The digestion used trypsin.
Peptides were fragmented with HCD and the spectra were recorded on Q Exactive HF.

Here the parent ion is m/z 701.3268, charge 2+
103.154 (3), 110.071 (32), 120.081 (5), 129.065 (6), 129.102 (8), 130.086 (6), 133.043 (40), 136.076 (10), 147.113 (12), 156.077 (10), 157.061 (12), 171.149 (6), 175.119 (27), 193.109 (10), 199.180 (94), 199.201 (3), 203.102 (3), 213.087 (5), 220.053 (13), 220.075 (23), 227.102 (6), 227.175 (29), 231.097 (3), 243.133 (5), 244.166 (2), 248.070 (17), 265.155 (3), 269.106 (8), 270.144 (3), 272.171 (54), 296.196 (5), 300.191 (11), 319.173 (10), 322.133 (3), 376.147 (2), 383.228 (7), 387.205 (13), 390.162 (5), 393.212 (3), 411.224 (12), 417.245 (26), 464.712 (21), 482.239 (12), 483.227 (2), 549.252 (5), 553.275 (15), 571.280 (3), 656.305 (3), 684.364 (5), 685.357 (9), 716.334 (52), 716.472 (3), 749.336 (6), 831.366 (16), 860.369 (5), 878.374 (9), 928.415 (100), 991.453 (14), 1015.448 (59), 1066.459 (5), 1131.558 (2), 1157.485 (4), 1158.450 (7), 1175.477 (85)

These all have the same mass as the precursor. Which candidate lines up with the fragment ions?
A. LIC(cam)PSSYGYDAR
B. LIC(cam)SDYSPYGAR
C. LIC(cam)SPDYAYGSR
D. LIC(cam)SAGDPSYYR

LIC(cam)SPDYAYGSR, option C.

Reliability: 99%
Fragment assignments: {"y8": 928.415, "a2": 199.180, "y10": 1175.477, "y9": 1015.448, "y6": 716.334, "C(cam) immonium": 133.043, "b2": 227.175, "y1": 175.119, "int. C(cam)S-CO": 220.075, "y8^2": 464.712, "int. C(cam)S": 248.070, "y7": 831.366, "y5": 553.275, "b3": 387.205, "y4": 482.239, "y3": 319.173, "Y immonium": 136.076, "y10-NH3": 1158.450, "int. PD": 213.087, "int. PDY": 376.147}